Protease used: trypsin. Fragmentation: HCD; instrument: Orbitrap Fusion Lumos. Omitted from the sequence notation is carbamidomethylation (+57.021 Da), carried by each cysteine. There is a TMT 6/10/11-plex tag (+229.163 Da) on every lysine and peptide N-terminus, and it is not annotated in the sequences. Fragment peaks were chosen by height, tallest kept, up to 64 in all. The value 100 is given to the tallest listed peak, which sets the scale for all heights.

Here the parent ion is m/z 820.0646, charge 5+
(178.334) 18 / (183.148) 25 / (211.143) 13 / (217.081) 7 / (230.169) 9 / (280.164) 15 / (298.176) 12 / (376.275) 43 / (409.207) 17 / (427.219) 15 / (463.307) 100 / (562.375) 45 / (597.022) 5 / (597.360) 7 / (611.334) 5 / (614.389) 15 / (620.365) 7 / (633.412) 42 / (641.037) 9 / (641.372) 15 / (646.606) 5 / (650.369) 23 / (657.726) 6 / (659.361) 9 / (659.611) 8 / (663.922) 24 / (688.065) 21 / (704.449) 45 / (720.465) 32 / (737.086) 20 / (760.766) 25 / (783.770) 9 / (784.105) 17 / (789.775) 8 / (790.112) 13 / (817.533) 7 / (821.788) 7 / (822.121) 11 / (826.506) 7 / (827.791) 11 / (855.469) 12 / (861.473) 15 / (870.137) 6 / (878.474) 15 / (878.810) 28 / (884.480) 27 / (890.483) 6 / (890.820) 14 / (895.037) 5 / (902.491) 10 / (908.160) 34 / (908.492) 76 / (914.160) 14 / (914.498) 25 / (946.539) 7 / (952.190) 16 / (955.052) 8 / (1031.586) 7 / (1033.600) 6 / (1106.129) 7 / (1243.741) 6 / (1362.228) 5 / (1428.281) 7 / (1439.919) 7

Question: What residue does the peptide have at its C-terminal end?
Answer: Lysine, i.e. K.

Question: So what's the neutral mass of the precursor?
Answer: A neutral mass of 4095.287 Da follows from (m/z − 1.00728) × 5.

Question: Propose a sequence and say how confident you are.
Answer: VLKEVEAVIPDHCIFASNTSALPISEIAAVSK, probability 0.99

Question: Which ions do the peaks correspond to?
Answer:
* 183.148 = internal IP-28
* 211.143 = internal IP
* 217.081 = internal SE
* 230.169 = tag ion
* 280.164 = internal PIS-18
* 298.176 = internal PIS
* 376.275 = y1
* 427.219 = internal PISE
* 463.307 = y2
* 562.375 = y3
* 597.022 = b12^3
* 597.360 = b12^3 isotope
* 611.334 = internal PISEIA
* 614.389 = b7^2
* 633.412 = y4
* 650.369 = b13^3
* 663.922 = b8^2
* 688.065 = b14^3
* 704.449 = y5
* 720.465 = b9^2
* 737.086 = b15^3
* 760.766 = b16^3
* 789.775 = b17^3
* 790.112 = b17^3 isotope
* 817.533 = y6
* 826.506 = b11^2
* 827.791 = b18^3
* 861.473 = b19^3
* 890.483 = b20^3
* 890.820 = b20^3 isotope
* 895.037 = b12^2
* 914.160 = b21^3
* 914.498 = b21^3 isotope
* 1031.586 = b14^2
* 1033.600 = y8
* 1243.741 = y10
* 1362.228 = b21-17^2
* 1439.919 = b9

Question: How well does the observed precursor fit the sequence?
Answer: Calculated m/z: 820.0652; error: -0.8 ppm.

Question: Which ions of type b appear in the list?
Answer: b7, b8, b9, b11, b12, b13, b14, b15, b16, b17, b18, b19, b20 and b21.